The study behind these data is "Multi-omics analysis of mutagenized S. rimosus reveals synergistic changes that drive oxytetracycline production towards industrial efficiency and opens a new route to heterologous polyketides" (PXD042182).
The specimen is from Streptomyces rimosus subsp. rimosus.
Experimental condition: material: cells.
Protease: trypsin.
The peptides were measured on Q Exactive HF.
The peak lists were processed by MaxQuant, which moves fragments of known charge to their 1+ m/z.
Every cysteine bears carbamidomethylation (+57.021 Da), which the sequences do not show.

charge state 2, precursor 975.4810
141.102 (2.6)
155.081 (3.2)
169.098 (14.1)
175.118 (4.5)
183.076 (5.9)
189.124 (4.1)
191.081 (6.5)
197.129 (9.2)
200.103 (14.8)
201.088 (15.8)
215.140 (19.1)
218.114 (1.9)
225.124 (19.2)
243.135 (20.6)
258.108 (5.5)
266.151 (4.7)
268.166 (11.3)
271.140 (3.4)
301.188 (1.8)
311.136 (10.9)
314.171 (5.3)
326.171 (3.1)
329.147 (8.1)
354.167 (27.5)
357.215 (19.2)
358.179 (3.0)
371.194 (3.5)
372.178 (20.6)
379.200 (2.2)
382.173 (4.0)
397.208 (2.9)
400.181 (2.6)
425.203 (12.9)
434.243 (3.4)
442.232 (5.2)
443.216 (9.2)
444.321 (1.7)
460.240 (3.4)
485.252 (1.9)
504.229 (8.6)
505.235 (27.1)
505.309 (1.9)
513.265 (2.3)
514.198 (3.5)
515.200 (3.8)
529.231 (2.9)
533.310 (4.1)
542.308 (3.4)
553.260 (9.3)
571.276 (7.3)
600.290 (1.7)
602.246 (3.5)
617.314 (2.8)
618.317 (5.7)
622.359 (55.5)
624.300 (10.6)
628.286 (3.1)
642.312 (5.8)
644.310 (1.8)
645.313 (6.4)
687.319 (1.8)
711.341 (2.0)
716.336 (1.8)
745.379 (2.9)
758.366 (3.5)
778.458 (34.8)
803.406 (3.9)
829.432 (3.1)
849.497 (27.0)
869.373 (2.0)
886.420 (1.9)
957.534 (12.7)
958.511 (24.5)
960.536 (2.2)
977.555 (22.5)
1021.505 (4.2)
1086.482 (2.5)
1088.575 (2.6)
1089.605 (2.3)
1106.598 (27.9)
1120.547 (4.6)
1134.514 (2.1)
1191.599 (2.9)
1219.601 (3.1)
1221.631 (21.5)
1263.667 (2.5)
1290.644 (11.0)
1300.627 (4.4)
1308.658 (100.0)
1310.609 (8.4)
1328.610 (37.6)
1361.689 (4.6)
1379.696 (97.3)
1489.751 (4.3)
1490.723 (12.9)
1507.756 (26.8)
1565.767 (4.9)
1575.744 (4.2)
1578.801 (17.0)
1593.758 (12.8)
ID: ELEAQASDEQARPPAPAVA (99%)
Modifications: none
Precursor mass error: -0.8 ppm
Intensity explained: 79%
Backbone bonds with an ion: 13 of 18
Organism: Streptomyces rimosus
Neutral mass: 1948.947 Da
Residues whose order the peaks leave open: E1-L2, P13-A15, P16-A17, V18-A19
Marked peaks: 189.124: y2 +VA; 357.215: y4 +PA; 622.359: y7 +PPA; 778.458: y8 +R; 849.497: y9 +A; 977.555: y10 +Q; 1106.598: y11 +E; 1221.631: y12 +D; 1308.658: y13 +S; 1379.696: y14 +A; 1507.756: y15 +Q; 1578.801: y16 +A; 243.135: b2 +EL; 372.178: b3 +E; 443.216: b4 +A; 571.276: b5 +Q; 642.312: b6 +A; 1328.610: b12; 1593.758: b15 +PPA; 960.536: y10-17; 1290.644: y13-18; 1361.689: y14-18; 1489.751: y15-18; 1490.723: y15-17; 745.379: y15-18(2+); 225.124: b2-18; 354.167: b3-18; 425.203: b4-18; 553.260: b5-18; 624.300: b6-18; 1310.609: b12-18; 1575.744: b15-18; 215.140: a2; 1565.767: a15; 141.102: int PA-28; 169.098: int PA; 183.076: int EA-18; 200.103: int AQ; 201.088: int EA; 258.108: int EQ; 266.151: int PPA; 268.166: int PAV; 271.140: int AQA; 311.136: int EAQ-18; 314.171: int LEA; 329.147: int EAQ; 400.181: int EAQA; 434.243: int PPAPA; 442.232: int LEAQ; 485.252: int EQAR; 533.310: int PPAPAV